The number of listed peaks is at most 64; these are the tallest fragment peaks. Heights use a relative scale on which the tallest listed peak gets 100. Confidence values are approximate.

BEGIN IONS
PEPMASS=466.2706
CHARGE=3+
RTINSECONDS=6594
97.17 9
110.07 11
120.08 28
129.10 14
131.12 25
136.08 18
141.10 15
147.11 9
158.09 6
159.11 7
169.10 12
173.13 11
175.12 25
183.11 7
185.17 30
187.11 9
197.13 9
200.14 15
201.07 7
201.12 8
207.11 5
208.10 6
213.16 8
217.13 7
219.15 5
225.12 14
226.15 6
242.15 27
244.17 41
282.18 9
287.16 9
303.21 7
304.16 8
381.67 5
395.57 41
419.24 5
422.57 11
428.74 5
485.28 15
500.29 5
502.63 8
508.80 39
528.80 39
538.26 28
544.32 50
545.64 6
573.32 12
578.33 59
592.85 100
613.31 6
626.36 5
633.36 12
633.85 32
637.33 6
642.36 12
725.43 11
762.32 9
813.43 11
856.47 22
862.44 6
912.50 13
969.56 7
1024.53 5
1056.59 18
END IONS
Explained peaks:
* 147.11 = y1 +K
* 244.17 = y2 +P
* 187.11 = y3++ +E
* 626.36 = y5 +RP
* 725.43 = y6 +V
* 856.47 = y7 +M
* 428.74 = y7++
* 969.56 = y8 +I
* 485.28 = y8++
* 1056.59 = y9 +S
* 528.80 = y9++
* 578.33 = y10++ +V
* 642.36 = y11++ +Q
* 242.15 = b2 +IQ
* 129.10 = y1-H2O
* 226.15 = y2-H2O
* 633.36 = y11-H2O++
* 633.85 = y11-NH3++
* 225.12 = b2-NH3
Likeliest peptide: IQVSIMVRPEPK
Confidence in the match: almost certain, 99%
Modified residues: none | Chemical formula: C62H109N17O17S | Theoretical neutral mass: 1395.7908 Da | Precursor error: -0.6 ppm | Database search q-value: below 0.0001 | From protein: 5'-3' exoribonuclease 1 (pcm, Q9XZU2) | Position in protein: 843-854 | Observed mass: 1395.790 Da

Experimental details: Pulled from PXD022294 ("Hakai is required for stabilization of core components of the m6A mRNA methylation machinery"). Sample species: Drosophila melanogaster. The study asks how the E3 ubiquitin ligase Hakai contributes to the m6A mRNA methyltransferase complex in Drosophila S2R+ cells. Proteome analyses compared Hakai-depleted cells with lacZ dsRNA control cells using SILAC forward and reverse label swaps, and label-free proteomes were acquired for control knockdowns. Conditions of this sample: strain: S2R+; material: cells; genotype: control knockdown (lacZ dsRNA). The digestion used trypsin. Measured on Q Exactive Plus (HCD).